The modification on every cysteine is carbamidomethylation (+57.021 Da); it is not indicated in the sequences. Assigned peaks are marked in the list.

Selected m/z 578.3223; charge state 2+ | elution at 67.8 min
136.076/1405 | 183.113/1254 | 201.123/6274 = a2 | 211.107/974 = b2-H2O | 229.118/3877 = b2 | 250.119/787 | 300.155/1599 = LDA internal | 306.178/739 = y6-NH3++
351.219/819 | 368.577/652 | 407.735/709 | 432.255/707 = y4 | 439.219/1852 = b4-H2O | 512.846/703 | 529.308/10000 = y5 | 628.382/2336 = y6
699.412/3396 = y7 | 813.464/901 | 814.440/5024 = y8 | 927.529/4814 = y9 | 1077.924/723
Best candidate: EVLDAVPGVTR, confident, 99%
Modified residues: none | Molecular formula: C50H86N14O17 | Matched intensity: 84% | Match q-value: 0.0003 | From protein: Acyltransferase (RvY_01169-1, A0A1D1UFQ6) | Protein positions: 192-202 | Precursor neutral mass: 1154.630 Da | Order not fixed by the main ion series: E1-V2, G8-R11

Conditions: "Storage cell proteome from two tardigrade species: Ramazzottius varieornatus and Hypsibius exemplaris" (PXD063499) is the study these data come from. Organisms in this study: Ramazzottius varieornatus and Hypsibius exemplaris. The sample: material: storage cells; treatment: starved 48 h. Peptides were generated by digestion with trypsin. Acquisition details: instrument Orbitrap Exploris 480, fragmentation HCD.